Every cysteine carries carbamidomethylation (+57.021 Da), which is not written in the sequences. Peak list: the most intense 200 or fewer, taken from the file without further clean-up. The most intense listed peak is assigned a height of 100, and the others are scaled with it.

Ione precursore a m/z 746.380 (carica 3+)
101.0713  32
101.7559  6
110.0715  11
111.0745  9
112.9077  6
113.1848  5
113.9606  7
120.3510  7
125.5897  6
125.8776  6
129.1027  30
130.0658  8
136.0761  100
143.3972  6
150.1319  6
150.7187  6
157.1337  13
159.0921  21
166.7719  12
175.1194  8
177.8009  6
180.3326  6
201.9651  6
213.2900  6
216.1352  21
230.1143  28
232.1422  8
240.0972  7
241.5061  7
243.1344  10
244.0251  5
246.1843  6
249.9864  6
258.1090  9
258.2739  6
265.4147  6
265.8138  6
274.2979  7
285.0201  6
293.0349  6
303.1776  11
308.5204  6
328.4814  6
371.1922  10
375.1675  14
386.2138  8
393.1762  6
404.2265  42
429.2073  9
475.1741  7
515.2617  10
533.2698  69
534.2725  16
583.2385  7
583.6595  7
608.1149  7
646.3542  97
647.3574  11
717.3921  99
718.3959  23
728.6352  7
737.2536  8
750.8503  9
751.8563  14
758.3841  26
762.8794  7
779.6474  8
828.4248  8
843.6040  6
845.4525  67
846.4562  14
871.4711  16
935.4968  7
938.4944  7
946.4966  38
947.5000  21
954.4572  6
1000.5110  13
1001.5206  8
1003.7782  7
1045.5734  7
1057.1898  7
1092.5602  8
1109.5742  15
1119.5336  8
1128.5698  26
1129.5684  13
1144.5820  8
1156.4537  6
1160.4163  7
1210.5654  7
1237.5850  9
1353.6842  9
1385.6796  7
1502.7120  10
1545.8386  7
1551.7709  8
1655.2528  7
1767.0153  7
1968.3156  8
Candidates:
1. SKIDQWLEQYTQAIETAGR - almost certain, 99%
Modified residues: none
Elemental formula: C98H153N27O33
Calculated mass: 2236.1124 Da
Source protein: Lymphocyte-specific protein 1 (LSP1, P33241)
Location: 225-243
Precursor neutral mass: 2236.118 Da
Fragment ions:
136.0761: Y immonium
717.3921: y7
646.3542: y6
533.2698: y5
845.4525: y8
404.2265: y4
946.4966: y9
101.0713: Q immonium
230.1143: internal TQ
758.3841: b6
1128.5698: b9
718.3959: y7 isotope
947.5000: y9 isotope
159.0921: W immonium
216.1352: b2
871.4711: b7
534.2725: y5 isotope
1109.5742: y10
846.4562: y8 isotope
375.1675: internal QYT-H2O
1129.5684: b9 isotope
1000.5110: b8
303.1776: y3
647.3574: y6 isotope
515.2617: y5-H2O
1502.7120: b12-H2O
243.1344: internal LE
371.1922: internal LEQ
258.1090: internal EQ
1001.5206: b8 isotope
175.1194: y1
232.1422: y2
386.2138: y4-H2O
828.4248: y8-NH3
240.0972: internal EQ-H2O
393.1762: internal QYT

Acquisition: The sample comes from Homo sapiens. Recorded for this sample: clinical group: histologically normal; time: adult; material: B cells; extract: basic reversed-phase peptide fractionation; method: basic reversed-phase fractionation, LTQ Orbitrap Velos; fraction: 13. Precursors were fragmented using HCD.